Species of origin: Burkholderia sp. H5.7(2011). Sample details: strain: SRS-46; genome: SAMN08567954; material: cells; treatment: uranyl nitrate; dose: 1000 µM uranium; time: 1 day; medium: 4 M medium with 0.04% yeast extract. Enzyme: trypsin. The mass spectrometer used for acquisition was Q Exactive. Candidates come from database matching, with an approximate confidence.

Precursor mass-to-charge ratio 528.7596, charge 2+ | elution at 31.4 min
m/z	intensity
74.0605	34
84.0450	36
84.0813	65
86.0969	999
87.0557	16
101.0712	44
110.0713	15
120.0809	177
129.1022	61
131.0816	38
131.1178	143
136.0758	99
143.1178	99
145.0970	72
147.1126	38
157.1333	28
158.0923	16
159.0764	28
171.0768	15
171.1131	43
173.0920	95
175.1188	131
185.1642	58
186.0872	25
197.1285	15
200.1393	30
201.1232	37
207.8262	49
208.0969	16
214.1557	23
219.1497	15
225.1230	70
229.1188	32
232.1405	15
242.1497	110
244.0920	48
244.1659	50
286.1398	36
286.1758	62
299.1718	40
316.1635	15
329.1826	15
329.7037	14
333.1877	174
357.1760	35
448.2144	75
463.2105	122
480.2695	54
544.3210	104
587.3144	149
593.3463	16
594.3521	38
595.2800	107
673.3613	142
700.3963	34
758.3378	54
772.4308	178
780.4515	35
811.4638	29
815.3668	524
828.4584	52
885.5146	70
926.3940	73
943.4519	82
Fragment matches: imm. L/I = 86.0969; y7 = 815.3668; imm. F = 120.0809; y3 = 333.1877; y1 = 175.1188; y8-H2O++ = 463.2105; b2 = 242.1497; y5 = 595.2800; imm. Y = 136.0758; y4 = 448.2144; y8-NH3 = 926.3940; b2-NH3 = 225.1230; imm. Q = 101.0712; b3 = 299.1718; TG-CO internal = 131.0816; imm. Q-NH3 = 84.0450; imm. T = 74.0605; TG internal = 159.0764; QG internal = 186.0872; a2 = 214.1557; y1-NH3 = 158.0923; y2 = 232.1405; y3-NH3 = 316.1635
Matches:
1) IQGYFDTGR (firm, 99%)
Mods: none; Chemical formula: C47H69N13O15; Monoisotopic mass: 1055.5036 Da; Precursor mass error: +1.0 ppm; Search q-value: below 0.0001; Measured neutral mass: 1055.505 Da; Stretches of unproven order: I1-Q2